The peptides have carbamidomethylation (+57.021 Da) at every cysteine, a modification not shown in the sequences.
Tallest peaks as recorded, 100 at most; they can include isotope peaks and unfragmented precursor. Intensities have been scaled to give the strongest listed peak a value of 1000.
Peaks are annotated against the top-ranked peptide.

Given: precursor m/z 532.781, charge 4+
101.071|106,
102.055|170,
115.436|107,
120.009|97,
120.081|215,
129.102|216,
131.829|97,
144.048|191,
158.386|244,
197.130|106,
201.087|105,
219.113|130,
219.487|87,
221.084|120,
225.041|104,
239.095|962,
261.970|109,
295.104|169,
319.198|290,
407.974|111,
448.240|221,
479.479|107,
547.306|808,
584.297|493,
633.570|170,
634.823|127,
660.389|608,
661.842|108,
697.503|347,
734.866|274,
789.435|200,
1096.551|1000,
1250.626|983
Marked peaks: y3 at 319.20 | y4 at 448.24 | y5 at 547.31 | y6 at 660.39 | y7 at 789.44 | b2 at 219.11 | b9 at 1096.55 | b10++ at 584.30 | b11++ at 634.82 | b13++ at 734.87 | y1-H2O at 129.10 | b11-H2O at 1250.63 | internal AE at 201.09 | immonium Q at 101.07 | immonium E at 102.06 | immonium F at 120.08
Best hit: AFDHRLIDQATAEIVETAK
Match confidence: almost certain
Alternative assignments: n/a
Modified residues: none; Chemical formula: C93H150N26O31; Share of listed intensity explained: 65%; Bond coverage: 9 of 18; Taxon: Escherichia coli; Neutral mass: 2127.095 Da

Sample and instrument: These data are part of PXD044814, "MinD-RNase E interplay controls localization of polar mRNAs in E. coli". Species of origin: Escherichia coli. Recorded for this sample: strain: chi1488 (minicell-producing); material: minicells (cell poles); extract: anti-GFP pull-down of MS2-GFP-bound RNA, on-bead tryptic digest. Digestion was done with trypsin. Run on Q Exactive Plus. The software merged each recognised isotope cluster into one peak at charge 1.